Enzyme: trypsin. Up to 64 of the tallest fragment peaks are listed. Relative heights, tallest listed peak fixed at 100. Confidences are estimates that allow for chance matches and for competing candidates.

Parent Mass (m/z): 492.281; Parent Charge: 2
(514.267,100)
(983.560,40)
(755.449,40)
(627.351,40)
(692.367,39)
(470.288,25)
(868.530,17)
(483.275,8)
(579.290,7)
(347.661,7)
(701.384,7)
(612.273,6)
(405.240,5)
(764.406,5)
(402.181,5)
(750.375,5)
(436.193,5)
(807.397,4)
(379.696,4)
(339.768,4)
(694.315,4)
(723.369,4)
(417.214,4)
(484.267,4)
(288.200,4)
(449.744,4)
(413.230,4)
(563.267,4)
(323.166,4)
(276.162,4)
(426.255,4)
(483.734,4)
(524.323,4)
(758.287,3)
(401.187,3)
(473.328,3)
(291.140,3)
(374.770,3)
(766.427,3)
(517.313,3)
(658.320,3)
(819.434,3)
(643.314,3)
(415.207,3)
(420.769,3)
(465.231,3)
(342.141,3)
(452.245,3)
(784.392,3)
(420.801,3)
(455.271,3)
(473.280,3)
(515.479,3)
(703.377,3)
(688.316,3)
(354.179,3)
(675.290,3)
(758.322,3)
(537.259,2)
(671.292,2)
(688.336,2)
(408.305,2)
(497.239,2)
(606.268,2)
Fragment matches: 417.214: y3 +NQR; 514.267: y4 +P; 627.351: y5 +I; 755.449: y6 +K; 868.530: y7 +I; 470.288: b4; 497.239: y4-NH3; 426.255: y7-NH3^2; 483.275: parent-H2O^2
Best candidate: DIKIPNQR, 0.70; or DLKIPNQR, 0.25
Measured neutral mass: 982.547 Da